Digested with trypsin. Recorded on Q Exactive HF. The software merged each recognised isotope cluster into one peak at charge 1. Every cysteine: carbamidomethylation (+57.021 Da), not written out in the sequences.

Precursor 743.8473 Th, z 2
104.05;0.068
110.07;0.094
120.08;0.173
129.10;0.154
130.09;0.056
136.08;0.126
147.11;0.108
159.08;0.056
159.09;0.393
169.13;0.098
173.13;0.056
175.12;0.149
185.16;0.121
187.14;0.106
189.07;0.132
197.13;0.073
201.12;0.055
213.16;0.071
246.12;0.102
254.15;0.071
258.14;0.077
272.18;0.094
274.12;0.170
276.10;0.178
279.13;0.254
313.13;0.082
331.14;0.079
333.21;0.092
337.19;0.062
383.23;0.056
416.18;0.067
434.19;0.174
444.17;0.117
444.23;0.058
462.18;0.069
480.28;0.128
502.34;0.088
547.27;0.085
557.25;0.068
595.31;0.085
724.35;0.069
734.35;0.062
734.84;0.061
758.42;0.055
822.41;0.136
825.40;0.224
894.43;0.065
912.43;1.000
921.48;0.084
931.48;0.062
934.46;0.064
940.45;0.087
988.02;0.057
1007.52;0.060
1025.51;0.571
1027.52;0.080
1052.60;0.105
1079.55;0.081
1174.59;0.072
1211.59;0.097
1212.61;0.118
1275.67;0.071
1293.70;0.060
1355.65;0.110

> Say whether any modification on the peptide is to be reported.
No modifications to list.

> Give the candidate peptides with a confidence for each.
{"MGSWLSTEDFSVK": "99%"}

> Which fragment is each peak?
imm(M) 104.05
imm(F) 120.08
y1-H2O 129.10
y1-NH3 130.09
y1 147.11
imm(W) 159.09
internal LS-CO 173.13
b2 189.07
internal LS 201.12
internal SW-CO 246.12
internal SW 274.12
b3 276.10
internal GSW-H2O 313.13
internal GSW 331.14
y3 333.21
a4 434.19
b4-H2O 444.17
b4 462.18
y4 480.28
b5-H2O 557.25
y5 595.31
y6 724.35
parent-H2O²⁺ 734.84
y7 825.40
y8-H2O 894.43
y8 912.43
y9 1025.51
y10 1211.59
y12 1355.65

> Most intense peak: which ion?
mz=912.43; ion=y8; description=the last 8 residues (STEDFSVK), charge 1+

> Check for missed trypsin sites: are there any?
No missed sites.

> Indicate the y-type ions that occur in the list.
y1, y3, y4, y5, y6, y7, y8, y9, y10 and y12.

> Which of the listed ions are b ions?
b2, b3 and b4.